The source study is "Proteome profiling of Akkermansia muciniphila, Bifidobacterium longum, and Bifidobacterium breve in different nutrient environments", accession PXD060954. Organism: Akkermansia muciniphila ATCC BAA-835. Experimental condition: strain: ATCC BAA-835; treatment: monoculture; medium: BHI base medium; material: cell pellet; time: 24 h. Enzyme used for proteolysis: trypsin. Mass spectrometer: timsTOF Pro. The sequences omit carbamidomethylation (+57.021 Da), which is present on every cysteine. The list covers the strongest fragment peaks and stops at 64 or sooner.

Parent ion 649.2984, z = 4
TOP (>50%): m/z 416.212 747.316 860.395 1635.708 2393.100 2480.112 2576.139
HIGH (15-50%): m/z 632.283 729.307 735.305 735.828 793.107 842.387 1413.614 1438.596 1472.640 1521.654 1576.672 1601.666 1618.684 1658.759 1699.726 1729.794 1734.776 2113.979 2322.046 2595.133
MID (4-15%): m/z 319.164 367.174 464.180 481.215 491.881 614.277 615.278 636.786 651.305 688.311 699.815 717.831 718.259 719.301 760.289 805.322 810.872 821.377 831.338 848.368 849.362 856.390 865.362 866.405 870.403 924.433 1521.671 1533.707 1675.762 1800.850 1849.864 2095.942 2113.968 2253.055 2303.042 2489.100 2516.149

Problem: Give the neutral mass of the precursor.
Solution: That works out to 2593.164 Da: (m/z − 1.00728) × 4.

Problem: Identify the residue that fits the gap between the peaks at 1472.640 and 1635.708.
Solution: For a gap of 163.068, the match is tyrosine (Y), with residue mass 163.063.

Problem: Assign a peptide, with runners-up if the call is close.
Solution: NSAAHPDTAAGLDHNYVLDSEPGDK
Assignment confidence: very high, 99%

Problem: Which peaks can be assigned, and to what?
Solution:
* 2480.11 = y24
* 416.21 = y4
* 1635.71 = b16
* 2393.10 = y23
* 860.40 = y8
* 747.32 = y7
* 1658.76 = y15
* 1734.78 = b17
* 1729.79 = y16
* 632.28 = y6
* 1472.64 = b15
* 1618.68 = b16-NH3
* 842.39 = y8-H2O
* 729.31 = y7-H2O
* 735.83 = y13-H2O 2+
* 2322.05 = y22
* 2113.97 = y20
* 481.22 = b5
* 924.43 = b18 2+
* 848.37 = b9-NH3
* 856.39 = y16-H2O 2+
* 821.38 = y15-NH3 2+
* 614.28 = y6-H2O
* 2095.94 = y20-H2O
* 1800.85 = y17
* 464.18 = b5-NH3
* 319.16 = y3